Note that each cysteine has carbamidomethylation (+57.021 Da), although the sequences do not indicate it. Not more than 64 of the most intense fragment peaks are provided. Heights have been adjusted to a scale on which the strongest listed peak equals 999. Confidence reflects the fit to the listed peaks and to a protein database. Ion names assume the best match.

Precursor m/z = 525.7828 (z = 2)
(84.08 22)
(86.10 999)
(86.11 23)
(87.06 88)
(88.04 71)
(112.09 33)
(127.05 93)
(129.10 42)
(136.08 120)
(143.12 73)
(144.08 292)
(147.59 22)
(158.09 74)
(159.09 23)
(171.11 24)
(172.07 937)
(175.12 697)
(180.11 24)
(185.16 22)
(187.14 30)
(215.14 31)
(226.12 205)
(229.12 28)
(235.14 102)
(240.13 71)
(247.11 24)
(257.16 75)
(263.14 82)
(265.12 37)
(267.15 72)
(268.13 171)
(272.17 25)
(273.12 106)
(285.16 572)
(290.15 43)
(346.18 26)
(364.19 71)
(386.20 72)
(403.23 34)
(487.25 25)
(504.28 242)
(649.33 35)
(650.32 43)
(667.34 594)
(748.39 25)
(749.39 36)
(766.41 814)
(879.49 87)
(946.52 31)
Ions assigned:
175.12  y(1) +R
290.15  y(2) +D
403.23  y(3) +L
504.28  y(4) +T
667.34  y(5) +Y
766.41  y(6) +V
879.49  y(7) +I
172.07  b(2) +NG
285.16  b(3) +I
158.09  y(1)-NH3
273.12  y(2)-NH3
386.20  y(3)-NH3
487.25  y(4)-NH3
649.33  y(5)-H2O
650.32  y(5)-NH3
748.39  y(6)-H2O
267.15  b(3)-H2O
268.13  b(3)-NH3
87.06  a(1)
144.08  a(2)
257.16  a(3)
143.12  internal-GI-CO
171.11  internal-GI
187.14  internal-TL-CO
215.14  internal-TL
229.12  internal-LD
235.14  internal-VY-CO
247.11  internal-YT-H2O
263.14  internal-VY
265.12  internal-YT
346.18  internal-VYT-H2O
364.19  internal-VYT
86.10  L/I immonium
88.04  D immonium
112.09  R-NH3 immonium
136.08  Y immonium
Proposed peptide: NGIVYTLDR
How sure: 99%
Molecular formula: C46H75N13O15; Theoretical neutral mass: 1049.5506 Da; Precursor mass error: +0.5 ppm; Explained intensity: 91%; Bonds covered: 7 of 8; Residues whose order the peaks leave open: N1-G2

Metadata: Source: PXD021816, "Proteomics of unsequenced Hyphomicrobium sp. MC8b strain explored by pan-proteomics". Sample organism: Hyphomicrobium sp. MC8b. Proteins were subjected to digestion with trypsin. The measurements were made on Q Exactive HF.